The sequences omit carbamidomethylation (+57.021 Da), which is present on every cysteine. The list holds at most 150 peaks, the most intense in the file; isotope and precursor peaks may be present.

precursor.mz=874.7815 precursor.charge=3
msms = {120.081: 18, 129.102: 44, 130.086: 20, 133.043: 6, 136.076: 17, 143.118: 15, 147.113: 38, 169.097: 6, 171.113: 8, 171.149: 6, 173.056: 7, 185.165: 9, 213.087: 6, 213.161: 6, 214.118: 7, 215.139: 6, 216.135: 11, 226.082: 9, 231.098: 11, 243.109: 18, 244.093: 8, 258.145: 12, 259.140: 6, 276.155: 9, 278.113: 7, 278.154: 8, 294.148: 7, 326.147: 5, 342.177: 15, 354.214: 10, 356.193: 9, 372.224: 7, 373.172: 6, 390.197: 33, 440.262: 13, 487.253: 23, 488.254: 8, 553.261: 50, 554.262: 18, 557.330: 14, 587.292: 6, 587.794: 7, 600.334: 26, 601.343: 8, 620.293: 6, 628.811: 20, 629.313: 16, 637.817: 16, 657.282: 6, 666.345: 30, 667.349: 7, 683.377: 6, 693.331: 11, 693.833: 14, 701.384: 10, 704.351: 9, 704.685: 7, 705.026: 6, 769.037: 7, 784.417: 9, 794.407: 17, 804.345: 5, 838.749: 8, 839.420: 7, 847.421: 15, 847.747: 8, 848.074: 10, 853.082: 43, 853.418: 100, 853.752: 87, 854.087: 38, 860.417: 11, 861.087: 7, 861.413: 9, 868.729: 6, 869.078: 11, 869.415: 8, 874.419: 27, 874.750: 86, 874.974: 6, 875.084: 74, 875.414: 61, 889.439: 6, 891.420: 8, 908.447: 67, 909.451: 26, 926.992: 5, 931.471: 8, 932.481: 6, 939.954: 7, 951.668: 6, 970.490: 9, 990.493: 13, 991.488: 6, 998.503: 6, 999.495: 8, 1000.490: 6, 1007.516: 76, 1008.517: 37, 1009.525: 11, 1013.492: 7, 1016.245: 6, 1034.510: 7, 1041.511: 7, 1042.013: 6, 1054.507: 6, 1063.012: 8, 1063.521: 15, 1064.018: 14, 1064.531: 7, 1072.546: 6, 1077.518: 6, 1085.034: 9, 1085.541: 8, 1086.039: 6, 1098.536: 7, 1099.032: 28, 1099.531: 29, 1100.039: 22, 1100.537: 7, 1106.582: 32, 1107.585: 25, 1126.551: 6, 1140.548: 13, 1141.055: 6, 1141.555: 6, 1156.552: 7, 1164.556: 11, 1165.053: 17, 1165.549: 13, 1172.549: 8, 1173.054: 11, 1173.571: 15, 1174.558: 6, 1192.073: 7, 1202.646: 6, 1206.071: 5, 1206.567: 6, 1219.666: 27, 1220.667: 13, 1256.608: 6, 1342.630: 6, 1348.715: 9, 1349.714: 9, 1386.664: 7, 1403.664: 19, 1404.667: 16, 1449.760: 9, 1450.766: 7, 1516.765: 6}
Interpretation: [+43.0058]-SKLDITTENQTELVVNQIYNEK
Chance of being right: 60%
Fragment matches:
mz,ion
129.102,y(1)-H2O
130.086,y(1)-NH3
136.076,imm Y
147.113,y(1)
185.165,int(LV-CO)
213.087,int(TE-H2O)
213.161,int(LV)
214.118,int(VN)
215.139,int(IT)
226.082,int(EN-H2O)
231.098,int(TE)
243.109,int(NQ)
244.093,int(EN)
258.145,y(2)-H2O
259.140,b(2)
276.155,y(2)
278.113,int(YN)
342.177,int(VNQ)
354.214,b(3)-H2O
356.193,int(NQI)
372.224,b(3)
373.172,y(3)-NH3
390.197,y(3)
487.253,b(4)
488.254,b(4) iso1
553.261,y(4)
554.262,y(4) iso1
587.292,b(10)^2
587.794,b(10)^2 iso1
600.334,b(5)
628.811,b(11)-H2O^2
629.313,b(11)-H2O^2 iso1
637.817,b(11)^2
666.345,y(5)
667.349,y(5) iso1
683.377,b(6)-H2O
693.331,b(12)-H2O^2
693.833,b(12)-H2O^2 iso1
701.384,b(6)
784.417,b(7)-H2O
794.407,y(6)
891.420,y(7)-NH3
908.447,y(7)
909.451,y(7) iso1
931.471,b(8)
932.481,b(8) iso1
970.490,b(17)-NH3^2
990.493,y(8)-NH3
991.488,y(8)-NH3 iso1
1007.516,y(8)
1008.517,y(8) iso1
1009.525,y(8) iso2
1106.582,y(9)
1107.585,y(9) iso1
1156.552,b(10)-NH3
1173.571,b(10)
1202.646,y(10)-NH3
1219.666,y(10)
1220.667,y(10) iso1
1256.608,b(11)-H2O
1348.715,y(11)
1349.714,y(11) iso1
1403.664,b(12)
1404.667,b(12) iso1
1449.760,y(12)
1450.766,y(12) iso1

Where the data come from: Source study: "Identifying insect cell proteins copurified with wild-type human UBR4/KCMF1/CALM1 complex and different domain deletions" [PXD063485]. Species: Trichoplusia ni. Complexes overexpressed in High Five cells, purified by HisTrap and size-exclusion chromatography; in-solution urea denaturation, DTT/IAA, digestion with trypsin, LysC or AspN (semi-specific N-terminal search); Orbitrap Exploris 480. Sample conditions: strain: High Five cells; material: purified recombinant human UBR4/KCMF1/CALM1 complex with copurified insect proteins; extract: HisTrap affinity and size-exclusion purification. The sample was digested using trypsin. Instrument used: Orbitrap Exploris 480. Fragmentation used: HCD.